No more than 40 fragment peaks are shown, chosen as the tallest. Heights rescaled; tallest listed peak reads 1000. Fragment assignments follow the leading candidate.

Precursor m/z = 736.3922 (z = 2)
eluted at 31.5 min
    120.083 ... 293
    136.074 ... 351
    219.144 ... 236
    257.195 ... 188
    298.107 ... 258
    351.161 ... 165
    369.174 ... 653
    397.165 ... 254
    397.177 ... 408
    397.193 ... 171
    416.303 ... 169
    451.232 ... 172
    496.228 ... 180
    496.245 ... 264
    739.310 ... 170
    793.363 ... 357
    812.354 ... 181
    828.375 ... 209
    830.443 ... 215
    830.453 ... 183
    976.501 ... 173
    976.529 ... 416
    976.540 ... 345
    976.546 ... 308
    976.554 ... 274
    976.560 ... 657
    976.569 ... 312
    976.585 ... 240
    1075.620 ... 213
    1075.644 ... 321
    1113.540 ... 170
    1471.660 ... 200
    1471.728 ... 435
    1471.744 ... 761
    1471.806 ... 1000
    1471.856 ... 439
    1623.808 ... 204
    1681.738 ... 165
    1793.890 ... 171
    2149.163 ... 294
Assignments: b3 298.11 | b4 397.18 | b5 496.25 | y9 976.55 | y10 1075.62 | b11 1113.54 | precursor 1471.81
Ranking: {"(-17.03)-QGEVVSCLEKGLVK": 0.90}
PTMs: cyclisation to pyroglutamate on the N-terminus
Share of listed intensity explained: 22%
Bond coverage: 4 of 13
Protein's organism: Homo sapiens
Observed mass: 1470.770 Da

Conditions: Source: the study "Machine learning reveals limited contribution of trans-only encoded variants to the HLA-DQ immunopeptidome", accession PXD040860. The sample is from Homo sapiens. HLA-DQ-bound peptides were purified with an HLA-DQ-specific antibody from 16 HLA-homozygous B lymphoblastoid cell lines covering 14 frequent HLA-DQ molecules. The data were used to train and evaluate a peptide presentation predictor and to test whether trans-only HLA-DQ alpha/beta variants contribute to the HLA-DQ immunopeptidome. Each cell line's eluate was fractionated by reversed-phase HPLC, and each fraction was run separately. Experimental condition: run type: fraction series; strain: IHW09072; material: HLA-homozygous B lymphoblastoid cells; medium: RPMI with 15% fetal bovine serum and sodium pyruvate; extract: HLA-DQ-bound peptides (SPVL3 antibody affinity eluate); fraction: RP-HPLC fraction 24. Was there a digestion step? No, the peptides were measured without protease treatment. The data come from TripleTOF 5600.